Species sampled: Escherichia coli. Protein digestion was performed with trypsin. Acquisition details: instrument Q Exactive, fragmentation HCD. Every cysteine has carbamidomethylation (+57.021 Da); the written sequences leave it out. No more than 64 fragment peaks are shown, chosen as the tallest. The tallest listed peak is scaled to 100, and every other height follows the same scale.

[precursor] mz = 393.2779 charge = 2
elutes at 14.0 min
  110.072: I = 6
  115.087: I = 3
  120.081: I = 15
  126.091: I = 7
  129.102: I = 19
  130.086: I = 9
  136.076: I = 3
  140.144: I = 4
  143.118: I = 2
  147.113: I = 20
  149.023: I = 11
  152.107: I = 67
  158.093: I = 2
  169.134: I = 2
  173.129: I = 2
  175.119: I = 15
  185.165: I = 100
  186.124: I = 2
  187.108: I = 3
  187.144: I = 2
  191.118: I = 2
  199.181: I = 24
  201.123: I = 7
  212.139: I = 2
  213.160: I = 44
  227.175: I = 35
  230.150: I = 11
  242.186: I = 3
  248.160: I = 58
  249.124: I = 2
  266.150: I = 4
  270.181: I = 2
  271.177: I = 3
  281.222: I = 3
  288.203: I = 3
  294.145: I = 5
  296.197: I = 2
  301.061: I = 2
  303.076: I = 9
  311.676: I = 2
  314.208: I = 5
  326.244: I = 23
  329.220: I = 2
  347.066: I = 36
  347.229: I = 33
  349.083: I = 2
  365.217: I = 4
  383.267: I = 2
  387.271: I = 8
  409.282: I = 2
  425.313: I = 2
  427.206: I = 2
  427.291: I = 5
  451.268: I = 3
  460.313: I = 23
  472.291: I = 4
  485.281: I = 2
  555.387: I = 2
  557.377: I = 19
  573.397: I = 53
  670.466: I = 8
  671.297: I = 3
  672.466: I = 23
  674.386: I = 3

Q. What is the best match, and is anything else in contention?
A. IVILVTK
How sure: 99%

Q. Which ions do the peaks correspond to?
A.
185.17 a2
248.16 y2
573.40 y5
213.16 b2
227.18 internal IL
347.23 y3
199.18 internal IL-CO
672.47 y6
326.24 b3
460.31 y4
147.11 y1
129.10 y1-H2O
230.15 y2-H2O
130.09 y1-NH3
201.12 internal VT
314.21 internal LVT
427.29 internal ILVT
329.22 y3-H2O
555.39 y5-H2O
425.31 internal VILV
296.20 internal LVT-H2O
173.13 internal VT-CO

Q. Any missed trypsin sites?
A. No missed sites.

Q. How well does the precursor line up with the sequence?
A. Calculated m/z 393.2784 implies an error of -1.2 ppm.